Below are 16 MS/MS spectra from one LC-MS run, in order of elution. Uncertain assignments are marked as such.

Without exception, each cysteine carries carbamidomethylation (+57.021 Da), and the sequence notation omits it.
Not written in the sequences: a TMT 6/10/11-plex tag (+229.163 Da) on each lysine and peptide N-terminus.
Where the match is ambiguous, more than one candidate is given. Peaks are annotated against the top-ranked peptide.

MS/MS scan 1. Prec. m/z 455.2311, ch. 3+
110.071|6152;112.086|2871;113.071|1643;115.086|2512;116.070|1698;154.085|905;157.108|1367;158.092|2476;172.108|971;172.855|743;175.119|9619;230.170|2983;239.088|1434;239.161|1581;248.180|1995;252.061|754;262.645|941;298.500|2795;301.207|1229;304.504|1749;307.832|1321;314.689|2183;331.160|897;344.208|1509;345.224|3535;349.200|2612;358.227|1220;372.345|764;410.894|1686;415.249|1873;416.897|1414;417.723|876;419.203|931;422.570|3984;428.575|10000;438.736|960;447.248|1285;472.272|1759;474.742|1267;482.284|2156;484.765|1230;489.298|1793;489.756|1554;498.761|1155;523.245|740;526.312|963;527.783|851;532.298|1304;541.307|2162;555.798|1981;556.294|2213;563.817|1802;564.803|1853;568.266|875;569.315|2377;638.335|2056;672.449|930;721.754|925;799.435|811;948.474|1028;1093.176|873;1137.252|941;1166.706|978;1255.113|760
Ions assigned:
y1 +R	175.119
y3 +GI	345.224
y4 +H	482.284
y5 +S	569.315
b1 +A	301.207
b2 +G	358.227
b3 +G	415.249
b4 +G	472.272
b5^2 +R	314.689
y1-18	157.108
y1-17	158.092
y6-98	638.335
b6-98^2	349.200
b9-98^2	489.756
precursor-98^3	422.570
imm H	110.071
imm R-17	112.086
tag ion	230.170
Possible identities:
1. AGGGRS(+79.97)SHGIR, 0.98
Share of listed intensity explained: 43%
Bonds covered: 9 of 10
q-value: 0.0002
Species: Homo sapiens

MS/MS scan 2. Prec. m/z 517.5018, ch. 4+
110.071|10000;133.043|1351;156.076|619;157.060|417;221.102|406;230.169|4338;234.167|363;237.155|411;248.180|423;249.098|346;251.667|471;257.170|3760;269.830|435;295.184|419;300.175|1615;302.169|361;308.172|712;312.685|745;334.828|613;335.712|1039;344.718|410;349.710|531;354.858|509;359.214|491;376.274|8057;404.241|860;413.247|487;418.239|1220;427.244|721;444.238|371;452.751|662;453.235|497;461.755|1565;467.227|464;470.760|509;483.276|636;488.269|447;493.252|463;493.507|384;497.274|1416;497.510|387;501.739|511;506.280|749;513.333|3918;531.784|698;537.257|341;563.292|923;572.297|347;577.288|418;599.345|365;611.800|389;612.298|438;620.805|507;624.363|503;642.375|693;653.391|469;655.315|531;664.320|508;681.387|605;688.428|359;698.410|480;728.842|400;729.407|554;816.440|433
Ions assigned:
y1 +K	376.274
y2 +H	513.333
y2^2	257.170
y3 +E	642.375
y4 +S	729.407
y5 +S	816.440
b2^2 +SR	237.155
b6^2	467.227
y3-18	624.363
y3-18^2	312.685
b4-98	599.345
b4-98^2	300.175
b5-98	698.410
b5-98^2	349.710
b6-98^2	418.239
b7-98^2	461.755
b7-18^2	501.739
b8-98^2	497.274
b8-18^2	537.257
b9-98^2	577.288
b10-98^2	620.805
b11-98^2	664.320
b12-98^2	728.842
imm H	110.071
imm C(cam)	133.043
tag ion	230.169
Possible identities:
1. SRGS(+79.97)VHSACSSEHK, 0.75
2. S(+79.97)RGSVHSACSSEHK, 0.20
Species: Homo sapiens

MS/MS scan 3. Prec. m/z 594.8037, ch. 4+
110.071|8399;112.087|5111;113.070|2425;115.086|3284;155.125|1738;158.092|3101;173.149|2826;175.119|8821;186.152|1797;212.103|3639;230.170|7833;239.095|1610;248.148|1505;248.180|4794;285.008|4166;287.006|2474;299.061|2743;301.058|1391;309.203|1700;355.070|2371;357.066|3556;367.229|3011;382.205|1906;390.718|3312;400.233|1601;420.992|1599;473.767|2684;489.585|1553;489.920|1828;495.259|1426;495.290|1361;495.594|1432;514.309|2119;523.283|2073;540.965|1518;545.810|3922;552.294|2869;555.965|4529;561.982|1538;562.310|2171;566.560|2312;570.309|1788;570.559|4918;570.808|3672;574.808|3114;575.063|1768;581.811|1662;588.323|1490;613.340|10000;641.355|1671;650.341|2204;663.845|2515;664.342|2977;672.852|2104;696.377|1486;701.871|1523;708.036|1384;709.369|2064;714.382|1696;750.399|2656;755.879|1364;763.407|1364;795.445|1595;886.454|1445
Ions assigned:
y1 +R	175.119
y5	613.340
b1 +H	367.229
b2 +Q	495.290
b2^2	248.148
b4^2 +ER	390.718
b7^2 +PPE	552.294
b9^2 +SH	664.342
b10^3 +R	495.259
y1-17	158.092
y6-98	696.377
y7-98	795.445
y10-98^2	588.323
b4-17	763.407
b4-17^2	382.205
precursor-98^4	570.309
imm H	110.071
imm R-17	112.087
tag ion	230.170
b10^3+i	495.594
Possible identities:
1. HQERPPESHRVT(+79.97)PNLNR, 0.98
Share of listed intensity explained: 40%
Bonds covered: 8 of 16
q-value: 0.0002
Species: Homo sapiens

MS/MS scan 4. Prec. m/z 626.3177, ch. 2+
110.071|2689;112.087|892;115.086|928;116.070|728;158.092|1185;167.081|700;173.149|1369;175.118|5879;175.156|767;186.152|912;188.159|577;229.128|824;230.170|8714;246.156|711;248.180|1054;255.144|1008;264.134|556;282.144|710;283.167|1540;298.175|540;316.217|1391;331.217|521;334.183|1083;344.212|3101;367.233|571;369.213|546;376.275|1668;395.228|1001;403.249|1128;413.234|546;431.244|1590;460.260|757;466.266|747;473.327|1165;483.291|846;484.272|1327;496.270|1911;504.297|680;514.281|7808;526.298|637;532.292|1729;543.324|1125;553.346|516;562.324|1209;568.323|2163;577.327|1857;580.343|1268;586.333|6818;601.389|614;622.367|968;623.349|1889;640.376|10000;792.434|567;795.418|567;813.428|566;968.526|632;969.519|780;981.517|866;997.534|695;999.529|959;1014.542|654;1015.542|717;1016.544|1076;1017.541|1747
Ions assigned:
y1 +R	175.118
y2 +A	246.156
y5 +PSL	543.324
y6 +P	640.376
b1 +N	344.212
b2 +S	431.244
y1-17	158.092
y2-17	229.128
y5-17	526.298
y6-18	622.367
y6-17	623.349
b2-18	413.234
b3-98	514.281
b6-98	795.418
a1	316.217
a2	403.249
precursor-98^2	577.327
int PPS-18	264.134
int PPS	282.144
int PSL	298.175
int PSLA	369.213
int PPSL	395.228
int PPSLA	466.266
imm R-17	112.087
tag ion	230.170
Possible identities:
1. NST(+79.97)PPSLAR, 0.98
Share of listed intensity explained: 54%
Bonds covered: 6 of 8
Species: Homo sapiens

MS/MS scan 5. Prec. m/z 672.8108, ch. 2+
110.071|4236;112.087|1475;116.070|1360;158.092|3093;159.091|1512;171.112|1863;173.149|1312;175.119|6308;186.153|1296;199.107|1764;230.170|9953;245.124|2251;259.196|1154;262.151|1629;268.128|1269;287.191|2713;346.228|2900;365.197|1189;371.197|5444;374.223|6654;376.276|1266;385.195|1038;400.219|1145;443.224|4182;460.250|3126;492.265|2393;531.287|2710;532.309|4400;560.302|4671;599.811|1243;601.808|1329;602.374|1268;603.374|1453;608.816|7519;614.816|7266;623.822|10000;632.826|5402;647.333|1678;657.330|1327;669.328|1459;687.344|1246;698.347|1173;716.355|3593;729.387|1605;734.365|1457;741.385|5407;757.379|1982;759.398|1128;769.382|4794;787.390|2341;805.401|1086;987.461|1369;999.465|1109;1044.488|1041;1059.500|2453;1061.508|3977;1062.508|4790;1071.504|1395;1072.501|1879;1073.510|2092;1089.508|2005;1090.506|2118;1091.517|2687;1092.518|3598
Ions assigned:
y1 +R	175.119
y2 +S	262.151
y4 +PT	460.250
y5 +A	531.287
b1 +G	287.191
b2 +S	374.223
b3 +W	560.302
b4 +S	647.333
y1-17	158.092
y2-17	245.124
y4-17	443.224
y7-98	687.344
b5-98	716.355
b6-98	787.390
a1	259.196
a2	346.228
a3	532.309
precursor-98^2	623.822
imm R-17	112.087
imm W	159.091
tag ion	230.170
Possible identities:
1. GSWSS(+79.97)APTSR, 0.85
2. GSWSSAPT(+79.97)SR, 0.10
Share of listed intensity explained: 43%
Bonds covered: 8 of 9
Species: Homo sapiens

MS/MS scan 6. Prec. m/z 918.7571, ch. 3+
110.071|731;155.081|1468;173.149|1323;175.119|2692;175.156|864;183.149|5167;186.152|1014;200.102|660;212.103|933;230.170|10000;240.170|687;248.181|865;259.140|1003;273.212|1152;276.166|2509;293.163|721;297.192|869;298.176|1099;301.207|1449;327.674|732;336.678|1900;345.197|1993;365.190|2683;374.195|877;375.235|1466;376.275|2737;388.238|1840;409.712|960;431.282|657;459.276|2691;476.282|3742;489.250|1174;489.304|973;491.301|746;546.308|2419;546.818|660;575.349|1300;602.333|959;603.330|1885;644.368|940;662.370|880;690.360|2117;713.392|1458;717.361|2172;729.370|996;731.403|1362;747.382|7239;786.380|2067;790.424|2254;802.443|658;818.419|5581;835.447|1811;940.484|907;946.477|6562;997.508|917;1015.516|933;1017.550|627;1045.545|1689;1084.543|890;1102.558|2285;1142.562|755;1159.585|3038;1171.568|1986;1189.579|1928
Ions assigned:
y1 +R	175.119
y2 +T	276.166
y3 +V	375.235
y4 +T	476.282
y5 +V	575.349
b1 +A	301.207
b2 +S	388.238
b3 +A	459.276
b4 +S	546.308
b5 +G	603.330
b6 +S	690.360
b7 +G	747.382
b8 +A	818.419
b9 +Q	946.477
b10 +V	1045.545
b11 +G	1102.558
b12 +G	1159.585
y2-17	259.140
y6-98	644.368
y7-98	731.403
y8-98	802.443
b7-18	729.370
b12-17	1142.562
a1	273.212
a3	431.282
a6	662.370
a8	790.424
a10	1017.550
int GP	155.081
int AQ	200.102
int GGP	212.103
int PIS	298.176
tag ion	230.170
Possible identities:
1. ASASGSGAQVGGPISSGSS(+79.97)ASS(+79.97)VTVTR, 0.20
2. ASASGSGAQVGGPISSGS(+79.97)SASS(+79.97)VTVTR, 0.20
3. ASASGSGAQVGGPISS(+79.97)GSSASS(+79.97)VTVTR, 0.15
4. ASASGSGAQVGGPISSGSS(+79.97)AS(+79.97)SVTVTR, 0.10

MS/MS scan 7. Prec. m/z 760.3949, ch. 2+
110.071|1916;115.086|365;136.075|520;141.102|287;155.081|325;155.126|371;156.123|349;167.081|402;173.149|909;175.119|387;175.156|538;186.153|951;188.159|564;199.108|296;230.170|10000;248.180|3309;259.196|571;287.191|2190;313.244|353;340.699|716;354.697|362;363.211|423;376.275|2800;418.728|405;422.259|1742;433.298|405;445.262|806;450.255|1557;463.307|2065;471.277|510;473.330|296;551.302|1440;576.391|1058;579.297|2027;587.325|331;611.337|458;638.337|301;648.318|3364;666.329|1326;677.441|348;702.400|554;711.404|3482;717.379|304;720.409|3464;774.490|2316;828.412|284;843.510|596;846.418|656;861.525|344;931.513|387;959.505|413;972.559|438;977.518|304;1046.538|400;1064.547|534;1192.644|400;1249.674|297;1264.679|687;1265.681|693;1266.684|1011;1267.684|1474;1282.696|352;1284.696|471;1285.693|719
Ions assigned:
y1 +K	376.275
y2 +S	463.307
y3 +L	576.391
y4 +T	677.441
y5 +P	774.490
b1 +G	287.191
b2 +Y	450.255
b3 +E	579.297
y6-98	843.510
y7-98	972.559
b4-98	648.318
b6-98	846.418
b7-98	959.505
b8-98	1046.538
a1	259.196
a2	422.259
a3	551.302
precursor-98^2	711.404
int PT	199.108
imm Y	136.075
tag ion	230.170
Possible identities:
1. GYES(+79.97)PTLSK, 0.98
Share of listed intensity explained: 56%
Bonds covered: 8 of 8
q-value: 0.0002
Species: Homo sapiens

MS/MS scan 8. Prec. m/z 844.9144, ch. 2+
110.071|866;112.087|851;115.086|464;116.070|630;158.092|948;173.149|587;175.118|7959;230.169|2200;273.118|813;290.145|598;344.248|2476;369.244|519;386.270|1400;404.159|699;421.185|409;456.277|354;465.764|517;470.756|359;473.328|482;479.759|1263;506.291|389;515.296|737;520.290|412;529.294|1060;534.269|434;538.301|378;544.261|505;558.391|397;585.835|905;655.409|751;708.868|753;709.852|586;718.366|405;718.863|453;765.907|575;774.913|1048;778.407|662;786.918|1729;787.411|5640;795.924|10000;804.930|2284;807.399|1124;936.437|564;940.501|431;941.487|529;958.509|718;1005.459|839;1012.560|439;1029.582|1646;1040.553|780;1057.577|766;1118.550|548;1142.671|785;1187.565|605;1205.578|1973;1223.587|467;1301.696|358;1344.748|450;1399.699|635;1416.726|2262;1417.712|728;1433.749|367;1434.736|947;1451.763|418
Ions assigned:
y1 +R	175.118
y2 +D	290.145
y3 +M	421.185
y4 +I	534.269
y7 +SSV	807.399
y8 +E	936.437
b1 +R	386.270
y1-17	158.092
y2-17	273.118
y3-17	404.159
y9-98	1005.459
y10-98	1118.550
y11-98	1205.578
b2-17	456.277
b4-98	655.409
b7-98	958.509
b7-98^2	479.759
b8-98	1057.577
b8-98^2	529.294
b9-98^2	585.835
b10-98	1301.696
b11-98	1416.726
b11-98^2	708.868
a3	558.391
precursor-98^2	795.924
imm R-17	112.087
tag ion	230.169
Possible identities:
1. RSLS(+79.97)ESSVIMDR, 0.98
Share of listed intensity explained: 56%
Bonds covered: 7 of 11
Species: Homo sapiens

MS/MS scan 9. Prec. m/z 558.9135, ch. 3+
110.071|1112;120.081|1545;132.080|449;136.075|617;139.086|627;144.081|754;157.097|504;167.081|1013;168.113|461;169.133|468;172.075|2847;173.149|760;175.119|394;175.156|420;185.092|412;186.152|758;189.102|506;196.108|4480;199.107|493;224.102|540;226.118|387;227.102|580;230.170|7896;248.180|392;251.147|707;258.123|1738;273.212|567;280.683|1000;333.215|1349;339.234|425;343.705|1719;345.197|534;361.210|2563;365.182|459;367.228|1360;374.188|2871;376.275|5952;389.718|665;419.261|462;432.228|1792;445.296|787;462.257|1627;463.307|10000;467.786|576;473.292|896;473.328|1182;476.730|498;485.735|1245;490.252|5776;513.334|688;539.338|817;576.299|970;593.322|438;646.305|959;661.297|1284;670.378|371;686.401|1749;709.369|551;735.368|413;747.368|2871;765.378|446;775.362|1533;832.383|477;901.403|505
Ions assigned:
y1 +K	376.275
y2 +S	463.307
y3^2 +P	280.683
b1 +M	361.210
b2 +E	490.252
y2-18	445.296
y5-98	686.401
y5-98^2	343.705
b4-98	646.305
a1	333.215
a2	462.257
imm F	120.081
tag ion	230.170
Possible identities:
1. MESS(+79.97)FGS(+79.97)PSK, 0.65
2. MES(+79.97)SFGS(+79.97)PSK, 0.35
Species: Homo sapiens

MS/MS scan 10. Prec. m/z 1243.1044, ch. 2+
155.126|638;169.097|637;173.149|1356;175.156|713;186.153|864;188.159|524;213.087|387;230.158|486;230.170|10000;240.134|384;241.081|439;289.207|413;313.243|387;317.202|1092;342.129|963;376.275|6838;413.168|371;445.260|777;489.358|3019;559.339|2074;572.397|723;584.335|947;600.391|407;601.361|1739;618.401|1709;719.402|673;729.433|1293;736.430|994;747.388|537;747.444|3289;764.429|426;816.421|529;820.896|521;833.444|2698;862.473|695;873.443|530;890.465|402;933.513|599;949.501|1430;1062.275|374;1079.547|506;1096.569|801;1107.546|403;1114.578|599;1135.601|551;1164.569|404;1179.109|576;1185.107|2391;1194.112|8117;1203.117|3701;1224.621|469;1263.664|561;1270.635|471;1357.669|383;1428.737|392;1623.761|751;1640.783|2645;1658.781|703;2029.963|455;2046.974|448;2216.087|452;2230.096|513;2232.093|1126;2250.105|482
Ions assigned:
y1 +K	376.275
y2 +L	489.358
y3 +E	618.401
y4 +E	747.444
y5 +D	862.473
y6 +S	949.501
y8 +SV	1135.601
y10 +GA	1263.664
b1 +S	317.202
b2 +Q	445.260
b3 +R	601.361
b4 +Y	764.429
y3-18	600.391
y4-18	729.433
b3-17	584.335
b5-98	833.444
b6-98	890.465
b14-98	1640.783
b14-98^2	820.896
a1	289.207
a4	736.430
precursor-98^2	1194.112
tag ion	230.170
Possible identities:
1. SQRYS(+79.97)GAYGASVSDEELK, 0.99
Share of listed intensity explained: 63%
Bonds covered: 12 of 17
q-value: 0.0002
Species: Homo sapiens

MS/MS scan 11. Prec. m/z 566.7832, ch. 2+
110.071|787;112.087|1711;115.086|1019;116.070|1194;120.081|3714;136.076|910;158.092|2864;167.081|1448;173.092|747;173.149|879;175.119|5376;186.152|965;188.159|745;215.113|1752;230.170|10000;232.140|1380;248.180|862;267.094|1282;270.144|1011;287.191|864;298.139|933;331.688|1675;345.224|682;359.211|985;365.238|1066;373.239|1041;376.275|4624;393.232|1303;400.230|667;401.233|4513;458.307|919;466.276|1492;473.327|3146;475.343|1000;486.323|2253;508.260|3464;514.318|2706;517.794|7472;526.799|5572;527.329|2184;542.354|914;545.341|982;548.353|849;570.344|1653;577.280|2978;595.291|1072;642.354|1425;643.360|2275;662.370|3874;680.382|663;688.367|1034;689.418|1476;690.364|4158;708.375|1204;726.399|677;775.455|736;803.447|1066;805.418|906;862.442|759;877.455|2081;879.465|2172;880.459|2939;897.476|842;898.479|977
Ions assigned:
y1 +R	175.119
y2 +G	232.140
y3 +L	345.224
y4 +L	458.307
b1 +Y	393.232
b2 +D	508.260
y1-17	158.092
y2-17	215.113
y5-98	527.329
y6-98	642.354
b3-98	577.280
b4-98	690.364
b5-98	803.447
a1	365.238
precursor-98^2	517.794
imm R-17	112.087
imm Y	136.076
tag ion	230.170
Possible identities:
1. YDS(+79.97)LLGR, 0.99
Share of listed intensity explained: 41%
Bonds covered: 6 of 6
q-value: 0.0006
Species: Homo sapiens

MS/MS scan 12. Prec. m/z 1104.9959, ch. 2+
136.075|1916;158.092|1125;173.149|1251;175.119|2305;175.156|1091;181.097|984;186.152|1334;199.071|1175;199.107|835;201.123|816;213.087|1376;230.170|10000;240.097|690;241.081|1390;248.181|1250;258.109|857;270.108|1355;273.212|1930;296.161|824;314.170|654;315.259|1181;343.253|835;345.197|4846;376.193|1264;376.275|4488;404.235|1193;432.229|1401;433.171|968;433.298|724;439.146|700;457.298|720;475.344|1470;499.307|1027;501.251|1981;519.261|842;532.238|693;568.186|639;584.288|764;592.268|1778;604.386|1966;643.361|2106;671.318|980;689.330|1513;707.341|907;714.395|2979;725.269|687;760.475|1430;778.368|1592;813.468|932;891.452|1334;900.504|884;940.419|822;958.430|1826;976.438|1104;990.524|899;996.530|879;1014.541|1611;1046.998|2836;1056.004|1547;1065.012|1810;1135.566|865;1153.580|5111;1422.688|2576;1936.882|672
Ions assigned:
y1 +R	175.119
y3 +NS	376.193
y5 +SE	592.268
y7 +SV	778.368
y8 +L	891.452
y9 +V	990.524
y10 +Y	1153.580
y13 +PGD	1422.688
b1 +D	345.197
b2 +S	432.229
b3 +S	519.261
y1-17	158.092
y10-18	1135.566
b3-18	501.251
b5-98	689.330
b8-98	958.430
b17-98	1936.882
a2	404.235
precursor-98^2	1056.004
int PGD	270.108
int PGDY	433.171
int PGDYV	532.238
imm Y	136.075
tag ion	230.170
Possible identities:
1. DSSTS(+79.97)PGDYVLSVSENSR, 0.70
2. DSST(+79.97)SPGDYVLSVSENSR, 0.25
Species: Homo sapiens

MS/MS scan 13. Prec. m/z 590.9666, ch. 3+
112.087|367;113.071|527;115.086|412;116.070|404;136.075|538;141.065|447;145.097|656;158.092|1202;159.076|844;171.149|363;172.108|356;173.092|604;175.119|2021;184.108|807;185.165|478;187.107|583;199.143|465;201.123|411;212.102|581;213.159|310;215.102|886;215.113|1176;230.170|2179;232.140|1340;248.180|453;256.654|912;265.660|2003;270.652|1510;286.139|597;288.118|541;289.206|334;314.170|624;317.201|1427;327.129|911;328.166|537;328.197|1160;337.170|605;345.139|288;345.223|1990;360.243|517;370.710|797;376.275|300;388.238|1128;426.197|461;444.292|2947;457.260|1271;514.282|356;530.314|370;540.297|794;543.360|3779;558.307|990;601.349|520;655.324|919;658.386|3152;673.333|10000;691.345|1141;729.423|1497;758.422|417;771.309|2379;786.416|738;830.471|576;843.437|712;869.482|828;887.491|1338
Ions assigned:
y1 +R	175.119
y2 +G	232.140
y3 +L	345.223
y4 +V	444.292
y5 +V	543.360
y6 +D	658.386
y7 +A	729.423
y8 +T	830.471
y9 +G	887.491
y11^2 +DL	558.307
b1 +S	317.201
b2 +A	388.238
b5 +S(+79.97)TD	771.309
y1-17	158.092
y2-17	215.113
y3-17	328.197
y9-18	869.482
b3-98	457.260
b5-98	673.333
b6-98	786.416
b7-98	843.437
a1	289.206
a2	360.243
int GT-18	141.065
int TA-28	145.097
int GT	159.076
int VV-28	171.149
int TA	173.092
int VL-28	185.165
int DV-28	187.107
int VV	199.143
int VL	213.159
int DV	215.102
int DLG	286.139
int TAD	288.118
int DVV	314.170
int GTAD	345.139
imm R-17	112.087
tag ion	230.170
Possible identities:
1. SAS(+79.97)TDLGTADVVLGR, 0.85
2. SAST(+79.97)DLGTADVVLGR, 0.15
Share of listed intensity explained: 76%
Bonds covered: 13 of 14
Species: Homo sapiens

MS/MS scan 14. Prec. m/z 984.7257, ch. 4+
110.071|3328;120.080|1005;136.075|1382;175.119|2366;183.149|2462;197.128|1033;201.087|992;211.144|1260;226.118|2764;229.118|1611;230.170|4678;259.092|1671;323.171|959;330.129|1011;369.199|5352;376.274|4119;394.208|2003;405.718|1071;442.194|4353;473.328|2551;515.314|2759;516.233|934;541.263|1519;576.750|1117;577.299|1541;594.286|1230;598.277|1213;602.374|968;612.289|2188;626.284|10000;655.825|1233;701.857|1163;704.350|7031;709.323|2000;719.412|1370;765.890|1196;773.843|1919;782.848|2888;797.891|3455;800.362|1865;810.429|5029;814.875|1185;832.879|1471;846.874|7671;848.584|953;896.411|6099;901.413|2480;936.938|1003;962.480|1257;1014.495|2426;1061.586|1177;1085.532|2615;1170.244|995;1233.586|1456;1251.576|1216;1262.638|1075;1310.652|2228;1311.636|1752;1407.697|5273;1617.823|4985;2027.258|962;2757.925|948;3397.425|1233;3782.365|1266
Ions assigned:
y1 +R	175.119
y3 +GH	369.199
y5 +QD	612.289
y7 +TS	800.362
y8 +T	901.413
y9 +L	1014.495
y10 +A	1085.532
y12 +PQ	1310.652
y12^2	655.825
y13 +P	1407.697
y13^2	704.350
y15 +PL	1617.823
b2 +ER	515.314
b7^2	576.750
b8^2 +V	626.284
b11^2 +PSE	782.848
b12^2 +Q	846.874
b13^2 +V	896.411
b5-98	810.429
b5-98^2	405.718
b8-98^2	577.299
b10-18^2	709.323
b11-18^2	773.843
b12-98^2	797.891
b14-18^2	936.938
int PL-28	183.149
int VP	197.128
int EA	201.087
int PL	211.144
int PQ	226.118
int VE	229.118
int EE	259.092
int PPQ	323.171
int EEA	330.129
int PPQA	394.208
int PSEQ	442.194
int PSEQV	541.263
imm H	110.071
tag ion	230.170
Possible identities:
1. ERPES(+79.97)PM(+15.99)VPSEQVVEEAVPLPPQALTTSQDGHR, 0.90
Share of listed intensity explained: 77%
Bonds covered: 16 of 32
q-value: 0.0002
Species: Homo sapiens

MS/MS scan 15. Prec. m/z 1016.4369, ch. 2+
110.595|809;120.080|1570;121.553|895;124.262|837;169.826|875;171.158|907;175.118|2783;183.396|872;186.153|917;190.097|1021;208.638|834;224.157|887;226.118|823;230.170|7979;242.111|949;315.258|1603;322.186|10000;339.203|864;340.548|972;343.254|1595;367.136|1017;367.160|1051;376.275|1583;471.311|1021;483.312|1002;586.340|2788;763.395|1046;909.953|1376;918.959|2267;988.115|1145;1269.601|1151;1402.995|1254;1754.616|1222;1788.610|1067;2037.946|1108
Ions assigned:
y1 +R	175.118
y2 +F	322.186
b1 +L	343.254
b2 +Q	471.311
b3 +D	586.340
a1	315.258
imm F	120.080
tag ion	230.170
Possible identities:
1. LQDS(+79.97)FAS(+79.97)ETNLDFR, 0.40
2. LQDS(+79.97)FASET(+79.97)NLDFR, 0.35
3. LQDSFAS(+79.97)ET(+79.97)NLDFR, 0.15
Species: Homo sapiens

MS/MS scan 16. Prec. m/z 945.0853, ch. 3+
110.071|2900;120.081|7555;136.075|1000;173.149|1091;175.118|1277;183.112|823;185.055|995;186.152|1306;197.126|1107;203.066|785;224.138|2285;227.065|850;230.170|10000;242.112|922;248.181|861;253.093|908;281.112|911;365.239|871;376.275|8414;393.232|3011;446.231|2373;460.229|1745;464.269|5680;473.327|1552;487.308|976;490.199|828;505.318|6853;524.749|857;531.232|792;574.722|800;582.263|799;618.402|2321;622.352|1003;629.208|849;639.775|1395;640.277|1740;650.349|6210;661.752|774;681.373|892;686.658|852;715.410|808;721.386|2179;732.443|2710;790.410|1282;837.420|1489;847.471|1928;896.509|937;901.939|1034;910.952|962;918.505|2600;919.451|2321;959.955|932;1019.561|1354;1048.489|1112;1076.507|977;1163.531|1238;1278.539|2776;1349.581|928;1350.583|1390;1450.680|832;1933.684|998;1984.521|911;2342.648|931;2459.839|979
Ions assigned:
y1 +K	376.275
y2 +E	505.318
y3 +L	618.402
y4 +N	732.443
y5 +D	847.471
y6 +A	918.505
y7 +T	1019.561
b1 +Y	393.232
b2 +A	464.269
b3 +W	650.349
b4 +A	721.386
y2-18	487.308
b5-98	790.410
b6-98	919.451
b7-98	1048.489
b9-98	1278.539
b10-98	1349.581
a1	365.239
a3	622.352
imm Y	136.075
tag ion	230.170
b10-98+i	1350.583
Possible identities:
1. YAWAS(+79.97)EEDDASS(+79.97)LTADNLEK, 0.50
2. YAWAS(+79.97)EEDDAS(+79.97)SLTADNLEK, 0.40
Species: Homo sapiens

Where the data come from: The biological source of the sample is Homo sapiens. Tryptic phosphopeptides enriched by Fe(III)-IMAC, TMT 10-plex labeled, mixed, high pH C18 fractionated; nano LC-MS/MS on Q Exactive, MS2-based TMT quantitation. Sample conditions: material: biliary tract cancer cells; strain: KKU-100; time: 15 min; extract: Fe(III)-IMAC phosphopeptide enrichment. Protein cleavage by trypsin. Mass spectrometer used: Q Exactive.